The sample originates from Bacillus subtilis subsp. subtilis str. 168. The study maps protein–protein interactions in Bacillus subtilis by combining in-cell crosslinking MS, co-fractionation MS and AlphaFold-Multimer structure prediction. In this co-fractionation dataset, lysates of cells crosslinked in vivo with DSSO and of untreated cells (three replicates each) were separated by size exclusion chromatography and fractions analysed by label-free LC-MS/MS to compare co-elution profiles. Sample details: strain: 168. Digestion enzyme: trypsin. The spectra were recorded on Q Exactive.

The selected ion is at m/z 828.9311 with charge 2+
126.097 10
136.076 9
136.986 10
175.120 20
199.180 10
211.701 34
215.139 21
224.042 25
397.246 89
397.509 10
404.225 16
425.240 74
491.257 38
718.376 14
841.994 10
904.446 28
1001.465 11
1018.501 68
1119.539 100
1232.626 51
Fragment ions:
175.12 y1
404.23 y4
491.26 y5
718.38 y7
904.45 y9
1018.50 y10
1119.54 y11
1232.63 y12
425.24 b4
1001.47 y10-NH3
397.25 a4
215.14 int LT
Sequence: (pyro)-QSLILTNGENLSTGAR, firm
Molecular formula: C69H117N21O26; Calculated mass: 1655.8479 Da; Precursor mass error: -0.1 ppm; Explained intensity: 82%; Bond coverage: 8 of 15; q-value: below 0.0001; Protein match: N-acetylmuramoyl-L-alanine amidase LytC (lytC, Q02114); Organism: Bacillus subtilis